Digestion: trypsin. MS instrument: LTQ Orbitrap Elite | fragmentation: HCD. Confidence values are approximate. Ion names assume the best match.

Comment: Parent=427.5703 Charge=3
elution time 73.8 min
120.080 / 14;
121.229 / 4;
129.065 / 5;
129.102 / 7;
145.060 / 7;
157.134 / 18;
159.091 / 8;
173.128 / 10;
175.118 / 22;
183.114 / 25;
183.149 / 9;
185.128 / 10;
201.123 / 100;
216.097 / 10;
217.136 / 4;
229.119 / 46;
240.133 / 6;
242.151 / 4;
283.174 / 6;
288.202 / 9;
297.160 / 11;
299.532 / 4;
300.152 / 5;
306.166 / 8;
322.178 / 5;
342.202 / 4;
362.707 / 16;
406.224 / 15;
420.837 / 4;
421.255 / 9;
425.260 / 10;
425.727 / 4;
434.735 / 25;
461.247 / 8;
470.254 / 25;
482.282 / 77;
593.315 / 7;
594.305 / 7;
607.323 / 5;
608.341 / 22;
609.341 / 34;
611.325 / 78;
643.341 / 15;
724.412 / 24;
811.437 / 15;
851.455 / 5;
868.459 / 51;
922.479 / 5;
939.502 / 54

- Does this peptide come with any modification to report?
  No.

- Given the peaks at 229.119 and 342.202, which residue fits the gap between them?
  Measured gap 113.083 versus residue mass 113.084: a match to leucine or isoleucine (L/I).

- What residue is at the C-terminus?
  Arginine (R)

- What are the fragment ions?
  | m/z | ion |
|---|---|
| 175.12 | y(1)+ |
| 288.20 | y(2)+ |
| 425.26 | y(3)+ |
| 482.28 | y(4)+ |
| 611.33 | y(5)+ |
| 306.17 | y(5)++ |
| 724.41 | y(6)+ |
| 362.71 | y(6)++ |
| 811.44 | y(7)+ |
| 406.22 | y(7)++ |
| 868.46 | y(8)+ |
| 434.74 | y(8)++ |
| 939.50 | y(9)+ |
| 229.12 | b(2)+ |
| 342.20 | b(3)+ |
| 470.25 | b(5)+ |
| 593.32 | y(5)-H2O+ |
| 594.31 | y(5)-NH3+ |
| 297.16 | y(5)-H2O++ |
| 425.73 | y(8)-H2O++ |
| 922.48 | y(9)-NH3+ |
| 461.25 | y(9)-H2O++ |
| 201.12 | a(2)+ |
| 129.07 | internal AG |
| 145.06 | internal GS |
| 157.13 | internal IA-CO |
| 185.13 | internal IA |
| 216.10 | internal AGS |
| 242.15 | internal IAG |
| 300.15 | internal DIA |

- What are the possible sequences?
  LDIAGSLEGHLR - 99%

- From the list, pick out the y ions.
  y1, y2, y3, y4, y5, y6, y7, y8 and y9.